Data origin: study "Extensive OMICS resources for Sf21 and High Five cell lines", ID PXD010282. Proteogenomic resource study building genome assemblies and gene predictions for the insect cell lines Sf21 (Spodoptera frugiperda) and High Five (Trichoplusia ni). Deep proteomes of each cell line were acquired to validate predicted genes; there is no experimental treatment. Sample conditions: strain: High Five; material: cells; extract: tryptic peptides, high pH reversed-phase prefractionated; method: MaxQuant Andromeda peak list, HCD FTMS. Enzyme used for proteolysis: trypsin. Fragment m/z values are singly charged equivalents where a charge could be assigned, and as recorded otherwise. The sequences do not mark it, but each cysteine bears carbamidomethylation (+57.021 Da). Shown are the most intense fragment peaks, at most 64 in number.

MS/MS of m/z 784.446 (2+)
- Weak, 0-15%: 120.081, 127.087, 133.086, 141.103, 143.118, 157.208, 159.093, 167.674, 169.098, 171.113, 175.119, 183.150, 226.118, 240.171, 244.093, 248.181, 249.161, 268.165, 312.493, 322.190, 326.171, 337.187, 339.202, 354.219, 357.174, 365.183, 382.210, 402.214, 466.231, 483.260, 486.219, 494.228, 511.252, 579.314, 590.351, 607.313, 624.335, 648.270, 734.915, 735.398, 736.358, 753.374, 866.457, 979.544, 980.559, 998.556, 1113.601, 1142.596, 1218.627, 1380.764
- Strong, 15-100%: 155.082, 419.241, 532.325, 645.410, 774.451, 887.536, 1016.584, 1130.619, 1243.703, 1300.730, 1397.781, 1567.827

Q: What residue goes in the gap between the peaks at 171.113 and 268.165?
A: The peaks are 97.052 apart, matching proline (P) with residue mass 97.053.

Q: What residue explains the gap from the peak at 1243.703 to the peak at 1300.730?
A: Gap of 57.027 observed, consistent with residue mass 57.021 for glycine (G).

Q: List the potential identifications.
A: VAPGLNELEIIPFR
P(correct): 0.99
Alternative assignments: n/a

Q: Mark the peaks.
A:
1397.78,y12
1130.62,y9
887.54,y7
774.45,y6
419.24,y3
1300.73,y11
1016.58,y8
645.41,y5
155.08,PG internal
1243.70,y10
532.33,y4
268.17,b3
511.25,PGLNE internal
1380.76,y12-NH3
382.21,PGLN internal
175.12,y1
402.21,y3-NH3
240.17,a3
143.12,a2
624.34,PGLNEL internal
171.11,b2
1113.60,y9-NH3
734.92,y13²⁺
244.09,NE internal
339.20,APGL internal
226.12,APG internal
486.22,NELE internal
322.19,y2
127.09,PG-CO internal
998.56,y8-H2O
120.08,imm F
169.10,AP internal
141.10,AP-CO internal

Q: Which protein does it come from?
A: Bifunctional 3'-phosphoadenosine 5'-phosphosulfate synthase isoform X1 (LOC113502400, A0A7E5WGC3, Trichoplusia ni), residues 560 to 573.

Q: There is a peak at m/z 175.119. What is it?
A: The annotation at m/z 175.119 is y1, which stands for the last residue (R), charge 1+.

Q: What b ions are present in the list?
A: b2 and b3.